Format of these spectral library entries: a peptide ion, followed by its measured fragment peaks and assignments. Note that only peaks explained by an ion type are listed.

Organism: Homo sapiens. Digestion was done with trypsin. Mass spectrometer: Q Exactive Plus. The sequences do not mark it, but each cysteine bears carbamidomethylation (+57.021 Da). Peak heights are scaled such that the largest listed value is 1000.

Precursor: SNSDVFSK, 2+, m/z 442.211
120.081:269 "imm. F"
129.102:570 "y1-H2O"
130.085:234 "y1-NH3"
147.113:418 "y1"
185.056:502 "b2-NH3"
202.082:528 "b2"
216.134:279 "y2-H2O"
234.144:1000 "y2"
235.106:65 "int. FS"
272.087:142 "b3-NH3"
302.134:319 "int. SDV"
381.213:970 "y3"
387.114:296 "b4-NH3"
389.689:108 "y7-H2O²⁺"
449.204:75 "int. SDVF"
480.281:688 "y4"
595.308:285 "y5"
664.330:113 "y6-H2O"
682.339:902 "y6"
779.354:316 "y7-NH3"
Confidence: confident, 99%